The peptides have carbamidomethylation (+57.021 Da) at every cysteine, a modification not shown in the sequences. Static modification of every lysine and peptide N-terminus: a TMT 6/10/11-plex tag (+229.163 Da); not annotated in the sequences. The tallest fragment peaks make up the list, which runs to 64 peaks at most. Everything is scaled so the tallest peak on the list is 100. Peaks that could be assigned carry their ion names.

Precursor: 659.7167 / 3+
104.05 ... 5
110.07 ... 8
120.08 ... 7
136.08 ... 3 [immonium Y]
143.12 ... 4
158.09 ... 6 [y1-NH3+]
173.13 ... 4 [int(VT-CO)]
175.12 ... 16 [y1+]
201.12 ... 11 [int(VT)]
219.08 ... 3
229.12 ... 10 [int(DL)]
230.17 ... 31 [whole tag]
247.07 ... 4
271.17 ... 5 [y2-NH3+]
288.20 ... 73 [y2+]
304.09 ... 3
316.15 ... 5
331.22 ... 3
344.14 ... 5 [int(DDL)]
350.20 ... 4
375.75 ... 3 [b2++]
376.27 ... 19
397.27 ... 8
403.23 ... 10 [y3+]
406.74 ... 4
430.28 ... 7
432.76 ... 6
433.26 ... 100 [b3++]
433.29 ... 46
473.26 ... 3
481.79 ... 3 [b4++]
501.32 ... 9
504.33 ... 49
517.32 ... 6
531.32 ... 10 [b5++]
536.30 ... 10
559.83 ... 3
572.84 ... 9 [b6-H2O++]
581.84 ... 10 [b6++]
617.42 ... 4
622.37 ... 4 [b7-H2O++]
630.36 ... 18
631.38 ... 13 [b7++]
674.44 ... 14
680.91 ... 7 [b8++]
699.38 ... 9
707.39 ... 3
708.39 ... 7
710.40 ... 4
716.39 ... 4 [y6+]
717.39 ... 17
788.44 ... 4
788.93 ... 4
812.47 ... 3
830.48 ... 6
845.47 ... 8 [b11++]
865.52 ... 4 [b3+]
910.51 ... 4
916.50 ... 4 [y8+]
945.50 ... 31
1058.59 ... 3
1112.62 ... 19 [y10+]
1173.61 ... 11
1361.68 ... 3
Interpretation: YKDPVTVVVDDLR [almost certain]
Formula: C84[13C]8H151N19[15N]2O26 | Mass error: -3.3 ppm | Intensity explained: 51% | Backbone bonds with an ion: 10 of 12 | Neutral mass: 1976.128 Da

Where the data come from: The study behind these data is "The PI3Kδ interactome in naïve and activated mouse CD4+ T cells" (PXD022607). Sampled organism(s): Mus musculus. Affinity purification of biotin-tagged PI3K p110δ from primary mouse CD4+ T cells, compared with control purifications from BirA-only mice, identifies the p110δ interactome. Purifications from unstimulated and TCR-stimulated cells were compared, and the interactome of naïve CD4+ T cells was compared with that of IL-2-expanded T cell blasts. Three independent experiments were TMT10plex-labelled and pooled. Sample details: material: CD4+ T cell blasts; extract: streptavidin affinity purification; mixed: p110δ-AviTag vs control pull-down, unstimulated vs TCR-stimulated. Enzymatic digestion was performed using trypsin. Precursors were fragmented using HCD; instrument: Q Exactive Plus.